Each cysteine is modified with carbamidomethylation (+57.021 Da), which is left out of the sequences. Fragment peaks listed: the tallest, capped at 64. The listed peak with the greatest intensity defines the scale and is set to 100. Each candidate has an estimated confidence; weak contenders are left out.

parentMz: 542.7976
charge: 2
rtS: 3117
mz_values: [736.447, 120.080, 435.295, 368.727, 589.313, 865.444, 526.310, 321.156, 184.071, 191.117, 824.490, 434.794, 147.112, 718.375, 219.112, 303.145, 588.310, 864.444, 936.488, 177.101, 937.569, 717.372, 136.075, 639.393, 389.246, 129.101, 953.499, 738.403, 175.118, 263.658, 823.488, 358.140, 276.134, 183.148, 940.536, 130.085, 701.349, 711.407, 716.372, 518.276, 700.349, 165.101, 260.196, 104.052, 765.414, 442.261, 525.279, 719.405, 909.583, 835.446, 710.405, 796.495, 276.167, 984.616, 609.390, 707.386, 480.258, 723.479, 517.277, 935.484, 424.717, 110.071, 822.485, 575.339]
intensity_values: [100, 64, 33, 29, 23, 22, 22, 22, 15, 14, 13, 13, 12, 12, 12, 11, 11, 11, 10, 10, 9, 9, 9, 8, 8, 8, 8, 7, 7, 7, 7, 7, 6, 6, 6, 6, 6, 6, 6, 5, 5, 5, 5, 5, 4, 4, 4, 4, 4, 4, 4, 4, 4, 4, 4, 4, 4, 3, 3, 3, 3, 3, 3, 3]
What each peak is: y1 +R (175.118), y2 +T (276.167), y3 +L (389.246), y4 +H (526.310), y5 +I (639.393), y6 +P (736.447), y6++ (368.727), y7++ +F (442.261), y8 +G (940.536), b3-H2O (184.071), H immonium (110.071), F immonium (120.080)
Peptide: GSGFPIHLTR
Probability correct: 99%
Mods: none | Molecular formula: C49H77N15O13 | Monoisotopic mass: 1083.5825 Da | Matched intensity: 39% | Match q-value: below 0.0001

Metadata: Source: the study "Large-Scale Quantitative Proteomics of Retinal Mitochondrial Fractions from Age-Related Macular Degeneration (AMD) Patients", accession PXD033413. Sample species: Homo sapiens. The peptides result from digestion with trypsin. What were the spectra measured on? Orbitrap Fusion Lumos.